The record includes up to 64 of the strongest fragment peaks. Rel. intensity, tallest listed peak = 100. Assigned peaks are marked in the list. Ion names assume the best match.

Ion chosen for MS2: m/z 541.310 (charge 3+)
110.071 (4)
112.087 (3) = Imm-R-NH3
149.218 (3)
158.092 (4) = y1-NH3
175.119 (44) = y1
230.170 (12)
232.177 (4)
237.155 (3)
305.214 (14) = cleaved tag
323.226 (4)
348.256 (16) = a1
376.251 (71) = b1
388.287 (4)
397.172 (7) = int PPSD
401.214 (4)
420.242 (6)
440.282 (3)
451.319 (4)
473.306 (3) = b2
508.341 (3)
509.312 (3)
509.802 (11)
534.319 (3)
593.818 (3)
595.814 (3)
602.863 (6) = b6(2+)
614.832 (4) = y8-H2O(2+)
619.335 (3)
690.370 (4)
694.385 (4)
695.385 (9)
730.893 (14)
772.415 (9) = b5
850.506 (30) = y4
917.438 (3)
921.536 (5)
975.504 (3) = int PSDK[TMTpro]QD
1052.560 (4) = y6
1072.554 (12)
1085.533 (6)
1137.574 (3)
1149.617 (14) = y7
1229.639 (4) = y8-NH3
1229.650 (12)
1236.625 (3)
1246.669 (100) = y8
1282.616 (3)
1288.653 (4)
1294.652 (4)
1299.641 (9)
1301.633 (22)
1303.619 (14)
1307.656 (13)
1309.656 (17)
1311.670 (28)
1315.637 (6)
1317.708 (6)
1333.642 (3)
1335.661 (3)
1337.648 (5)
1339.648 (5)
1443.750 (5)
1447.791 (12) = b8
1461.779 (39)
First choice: [TMTpro]-APPSDK[TMTpro]QDR (very strong, 99%)
Modified residues: a TMTpro tag on the N-terminus and a TMTpro tag on K6
Chemical formula: C57[13C]14H118N16[15N]4O22
Calculated mass: 1620.9081 Da
Intensity explained: 51%
Cleavages seen: 6 of 8
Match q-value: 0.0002
Organism: Mus musculus
Neutral mass: 1620.908 Da

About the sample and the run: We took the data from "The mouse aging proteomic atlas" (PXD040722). The biological material was derived from Mus musculus. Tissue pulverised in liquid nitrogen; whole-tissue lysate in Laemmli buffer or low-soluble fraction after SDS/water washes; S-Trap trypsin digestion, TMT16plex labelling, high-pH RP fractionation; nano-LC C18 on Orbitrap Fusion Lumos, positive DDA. The sample: strain: C57BL/6J; genotype: wild type; mixed in run: ages 6, 15, 24 and 30 months. The protease used was trypsin. The instrument in this experiment was Orbitrap Fusion Lumos.